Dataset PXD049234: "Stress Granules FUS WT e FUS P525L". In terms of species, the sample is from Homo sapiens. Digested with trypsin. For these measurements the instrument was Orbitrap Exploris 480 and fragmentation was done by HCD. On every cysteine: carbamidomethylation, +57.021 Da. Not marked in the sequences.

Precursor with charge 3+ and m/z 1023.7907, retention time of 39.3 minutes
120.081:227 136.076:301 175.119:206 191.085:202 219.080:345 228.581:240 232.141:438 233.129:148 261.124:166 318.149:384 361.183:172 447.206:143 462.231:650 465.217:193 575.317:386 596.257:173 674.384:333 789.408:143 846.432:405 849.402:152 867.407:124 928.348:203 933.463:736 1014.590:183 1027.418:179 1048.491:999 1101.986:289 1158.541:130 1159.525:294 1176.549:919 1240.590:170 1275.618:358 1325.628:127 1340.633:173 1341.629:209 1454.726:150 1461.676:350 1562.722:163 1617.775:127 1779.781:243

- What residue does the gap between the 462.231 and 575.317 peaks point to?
  A difference of 113.086 is observed; it matches leucine or isoleucine (L/I), residue mass 113.084.

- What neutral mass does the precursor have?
  Neutral mass = 3 × (m/z − 1.00728) = 3068.350 Da.

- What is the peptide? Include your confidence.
  #1 SMVFMLGTPYYGCTGEVQDSGDVITEGR (prob. 0.99)

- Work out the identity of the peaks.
  y(1) (175.119); y(2) (232.141); y(3) (361.183); y(4) (462.231); y(5) (575.317); y(6) (674.384); y(7) (789.408); y(8) (846.432); y(9) (933.463); y(10) (1048.491); y(11) (1176.549); y(12) (1275.618); y(14) (1461.676); y(15) (1562.722); y(17) (1779.781); y(20)++ (1101.986); b(2) (219.080); b(3) (318.149); b(4) (465.217); b(5) (596.257); b(8) (867.407); y(11)-H2O (1158.541); y(11)-NH3 (1159.525); b(4)-H2O (447.206); b(8)-H2O (849.402); a(2) (191.085); int. PY-CO (233.129); int. PY (261.124); immonium F (120.081); immonium Y (136.076)